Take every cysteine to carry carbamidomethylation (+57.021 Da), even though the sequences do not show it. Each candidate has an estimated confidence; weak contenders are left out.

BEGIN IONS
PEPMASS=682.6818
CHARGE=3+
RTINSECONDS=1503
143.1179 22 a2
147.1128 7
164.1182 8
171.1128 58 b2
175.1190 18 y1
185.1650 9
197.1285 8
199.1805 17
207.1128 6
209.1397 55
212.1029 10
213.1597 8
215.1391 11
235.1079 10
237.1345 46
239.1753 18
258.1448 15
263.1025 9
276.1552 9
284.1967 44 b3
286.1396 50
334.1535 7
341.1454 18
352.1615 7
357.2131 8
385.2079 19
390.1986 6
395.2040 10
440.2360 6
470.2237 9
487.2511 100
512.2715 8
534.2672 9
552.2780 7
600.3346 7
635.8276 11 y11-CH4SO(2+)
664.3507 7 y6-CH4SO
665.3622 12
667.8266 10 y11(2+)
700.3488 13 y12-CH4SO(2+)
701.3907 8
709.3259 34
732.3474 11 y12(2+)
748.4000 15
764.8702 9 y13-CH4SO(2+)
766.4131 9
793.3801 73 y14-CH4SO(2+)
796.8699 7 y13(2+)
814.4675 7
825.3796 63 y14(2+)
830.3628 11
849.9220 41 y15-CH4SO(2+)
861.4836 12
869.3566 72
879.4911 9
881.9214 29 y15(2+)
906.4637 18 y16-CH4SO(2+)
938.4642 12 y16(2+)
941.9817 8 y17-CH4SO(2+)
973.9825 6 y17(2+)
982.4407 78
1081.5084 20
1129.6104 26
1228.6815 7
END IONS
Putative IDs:
#1 VALLGEEYVGMRPTM[Oxidation]HAR, 50%
#2 VALLGEEYVGM[Oxidation]RPTMHAR, 40%
The fragments leave the site open.
Protein match: Na(+)-translocating NADH-quinone reductase subunit A (nqrA, B6EIC3); Position in protein: 29-46; Taxon: Aliivibrio salmonicida; Observed mass: 2045.024 Da
Likely interfering peptide: HVDSLITIPNEK (2+), giving y1 147.1128, b2 237.1345, y2 276.1552, b3 352.1615, y3 390.1986, y4 487.2511, b5 552.2780, y5 600.3346, b6 665.3622, b7 766.4131, y7 814.4675, b8 879.4911, y10 1129.6104, y11 1228.6815

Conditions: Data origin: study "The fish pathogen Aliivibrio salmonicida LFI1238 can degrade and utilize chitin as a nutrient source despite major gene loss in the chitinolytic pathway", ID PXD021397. The sample comes from Aliivibrio salmonicida LFI1238. The sample: strain: LFI1238; medium: minimal medium with 1% beta-chitin as sole carbon source; time: mid-exponential phase. The enzyme used for digestion was trypsin. Run on Q Exactive, fragmented with HCD.